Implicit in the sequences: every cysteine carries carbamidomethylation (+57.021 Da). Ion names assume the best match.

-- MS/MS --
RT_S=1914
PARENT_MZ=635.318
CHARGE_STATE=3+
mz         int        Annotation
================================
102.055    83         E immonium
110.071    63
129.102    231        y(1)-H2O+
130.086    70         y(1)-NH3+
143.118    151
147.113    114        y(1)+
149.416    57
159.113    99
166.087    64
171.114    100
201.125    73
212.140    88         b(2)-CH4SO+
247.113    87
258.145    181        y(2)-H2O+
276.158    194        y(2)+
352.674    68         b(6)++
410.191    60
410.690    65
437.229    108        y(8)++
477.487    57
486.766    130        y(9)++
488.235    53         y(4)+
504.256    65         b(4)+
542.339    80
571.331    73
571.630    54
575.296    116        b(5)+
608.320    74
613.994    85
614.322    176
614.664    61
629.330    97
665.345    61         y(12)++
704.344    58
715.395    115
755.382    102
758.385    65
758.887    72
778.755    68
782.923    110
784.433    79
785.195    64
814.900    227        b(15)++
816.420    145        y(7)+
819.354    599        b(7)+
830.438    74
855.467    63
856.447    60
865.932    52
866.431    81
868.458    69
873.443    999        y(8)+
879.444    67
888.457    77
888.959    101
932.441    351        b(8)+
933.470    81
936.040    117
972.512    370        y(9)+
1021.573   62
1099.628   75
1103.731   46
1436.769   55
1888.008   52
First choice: KM[Oxidation]LDAEDIVGTARPDEK (prob. 0.99)
Chemical formula: C79H134N22O30S
Theoretical neutral mass: 1902.9357 Da
Explained intensity: 55%
Cleavages seen: 10 of 16
Measured neutral mass: 1902.932 Da

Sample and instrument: Origin (species): Homo sapiens. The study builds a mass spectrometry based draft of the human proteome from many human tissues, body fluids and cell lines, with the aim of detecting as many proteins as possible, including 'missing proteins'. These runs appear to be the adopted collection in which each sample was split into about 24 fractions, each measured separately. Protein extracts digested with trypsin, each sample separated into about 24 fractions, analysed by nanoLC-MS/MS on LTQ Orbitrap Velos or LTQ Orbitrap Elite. Fragmentation was carried out by HCD.